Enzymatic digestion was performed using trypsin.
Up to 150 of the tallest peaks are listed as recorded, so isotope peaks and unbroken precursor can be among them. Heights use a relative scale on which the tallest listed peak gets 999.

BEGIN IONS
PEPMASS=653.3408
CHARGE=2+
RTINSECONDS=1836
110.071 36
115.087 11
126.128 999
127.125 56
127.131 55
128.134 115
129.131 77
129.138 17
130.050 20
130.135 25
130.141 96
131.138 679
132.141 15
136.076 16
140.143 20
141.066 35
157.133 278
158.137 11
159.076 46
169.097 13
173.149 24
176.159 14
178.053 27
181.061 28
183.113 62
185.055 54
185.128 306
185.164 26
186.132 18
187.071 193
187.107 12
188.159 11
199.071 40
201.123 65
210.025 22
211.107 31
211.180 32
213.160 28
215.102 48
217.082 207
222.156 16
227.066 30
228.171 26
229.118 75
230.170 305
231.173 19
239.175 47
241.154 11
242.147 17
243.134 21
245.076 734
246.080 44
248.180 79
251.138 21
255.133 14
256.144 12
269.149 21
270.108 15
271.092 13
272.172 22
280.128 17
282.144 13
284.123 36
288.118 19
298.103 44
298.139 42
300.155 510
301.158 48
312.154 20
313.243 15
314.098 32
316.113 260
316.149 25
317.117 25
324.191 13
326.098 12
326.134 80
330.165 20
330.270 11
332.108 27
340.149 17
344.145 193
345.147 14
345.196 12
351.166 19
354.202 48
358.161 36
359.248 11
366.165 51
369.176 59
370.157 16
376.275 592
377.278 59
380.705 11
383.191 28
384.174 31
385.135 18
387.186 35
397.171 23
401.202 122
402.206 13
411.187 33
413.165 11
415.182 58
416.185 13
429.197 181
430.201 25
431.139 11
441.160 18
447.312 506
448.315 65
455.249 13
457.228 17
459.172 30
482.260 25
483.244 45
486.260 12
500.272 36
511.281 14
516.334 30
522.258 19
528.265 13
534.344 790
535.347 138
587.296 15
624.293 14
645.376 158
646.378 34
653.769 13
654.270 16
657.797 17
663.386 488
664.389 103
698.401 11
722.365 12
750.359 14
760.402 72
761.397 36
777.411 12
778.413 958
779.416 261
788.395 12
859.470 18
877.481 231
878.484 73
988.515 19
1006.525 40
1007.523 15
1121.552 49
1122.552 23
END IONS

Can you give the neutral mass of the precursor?
Mass (neutral) 1304.667 Da, computed as (m/z − 1.00728) × 2.

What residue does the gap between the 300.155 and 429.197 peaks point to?
The difference is 129.042, which corresponds to glutamate (E), residue mass 129.043.

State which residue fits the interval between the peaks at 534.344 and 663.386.
The interval measures 129.042 and matches glutamate (E), residue mass 129.043.

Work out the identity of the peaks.
376.275: y1 | 447.312: y2 | 534.344: y3 | 663.386: y4 | 778.413: y5 | 877.481: y6 | 1006.525: y7 | 1121.552: y8 | 185.128: b2 | 300.155: b3 | 429.197: b4 | 528.265: b5 | 359.248: y1-NH3 | 516.334: y3-H2O | 645.376: y4-H2O | 760.402: y5-H2O | 380.705: y5-H2O++ | 859.470: y6-H2O | 988.515: y7-H2O | 282.144: b3-H2O | 411.187: b4-H2O | 157.133: a2 | 401.202: a4 | 500.272: a5 | 141.066: SA-H2O internal | 159.076: SA internal | 187.071: AD internal | 187.107: VD-CO internal | 199.071: ES-H2O internal | 201.123: EV-CO internal | 211.107: EV-H2O internal | 215.102: VD internal | 217.082: ES internal | 227.066: DE-H2O internal | 229.118: EV internal | 245.076: DE internal | 270.108: ESA-H2O internal | 288.118: ESA internal | 298.103: ADE-H2O internal | 314.098: DES-H2O internal | 316.113: ADE internal | 326.134: DEV-H2O internal | 332.108: DES internal | 344.145: DEV internal | 415.182: ADEV internal | 459.172: DEVD internal | 230.170: tag ion | 126.128: tag reporter | 127.125: tag reporter | 127.131: tag reporter | 128.134: tag reporter | 129.131: tag reporter | 129.138: tag reporter | 130.135: tag reporter | 130.141: tag reporter | 131.138: tag reporter | 132.141: tag reporter iso1 | 158.137: a2 iso1 | 186.132: b2 iso1 | 231.173: tag ion iso1 | 246.080: DE internal iso1 | 301.158: b3 iso1 | 317.117: ADE internal iso1 | 345.147: DEV internal iso1 | 377.278: y1 iso1 | 402.206: a4 iso1 | 416.185: ADEV internal iso1 | 430.201: b4 iso1 | 448.315: y2 iso1 | 535.347: y3 iso1 | 646.378: y4-H2O iso1 | 664.389: y4 iso1 | 779.416: y5 iso1 | 878.484: y6 iso1 | 1007.523: y7 iso1 | 1122.552: y8 iso1

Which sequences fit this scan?
#1 LADEVDESAK(+229.16) (99%)

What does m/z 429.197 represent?
The identity of the m/z 429.197 peak is b4: the first 4 residues (LADE), charge 1+.

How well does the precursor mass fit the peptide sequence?
Error +0.6 ppm vs. calculated m/z 653.3404.

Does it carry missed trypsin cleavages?
The peptide contains none.